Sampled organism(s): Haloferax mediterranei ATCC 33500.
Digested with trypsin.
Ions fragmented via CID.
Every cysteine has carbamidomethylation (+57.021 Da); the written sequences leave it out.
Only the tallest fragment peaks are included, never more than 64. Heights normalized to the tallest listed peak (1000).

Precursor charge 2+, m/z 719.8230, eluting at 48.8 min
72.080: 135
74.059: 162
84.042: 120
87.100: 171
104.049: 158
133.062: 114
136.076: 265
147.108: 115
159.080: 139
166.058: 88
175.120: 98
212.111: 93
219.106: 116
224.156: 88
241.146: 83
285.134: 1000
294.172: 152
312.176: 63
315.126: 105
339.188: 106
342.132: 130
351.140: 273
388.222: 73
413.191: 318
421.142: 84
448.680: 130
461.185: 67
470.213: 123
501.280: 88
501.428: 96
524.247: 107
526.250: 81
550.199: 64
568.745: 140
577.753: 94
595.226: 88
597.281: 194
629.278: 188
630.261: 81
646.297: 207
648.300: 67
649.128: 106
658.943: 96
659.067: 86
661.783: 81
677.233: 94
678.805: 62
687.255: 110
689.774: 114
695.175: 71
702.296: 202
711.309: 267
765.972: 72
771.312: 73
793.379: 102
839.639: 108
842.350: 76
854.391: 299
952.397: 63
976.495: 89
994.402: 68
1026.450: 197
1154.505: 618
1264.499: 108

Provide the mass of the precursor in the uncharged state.
It is 1437.631 Da, since (m/z − 1.00728) × 2 gives that value.

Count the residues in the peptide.
Its length is 12 residues.

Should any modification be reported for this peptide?
Nope.

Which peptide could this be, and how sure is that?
{"FHQGDWAAGMYR": "confident"}

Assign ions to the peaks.
* 175.120 = y1
* 526.250 = y4
* 597.281 = y5
* 854.391 = y7
* 1026.450 = y9
* 1154.505 = y10
* 577.753 = y10++
* 646.297 = y11++
* 285.134 = b2
* 413.191 = b3
* 470.213 = b4
* 771.312 = b6
* 842.350 = b7
* 1264.499 = b11
* 568.745 = y10-H2O++
* 448.680 = b8-NH3++
* 952.397 = b9-H2O
* 711.309 = prec-NH3++
* 136.076 = immonium Y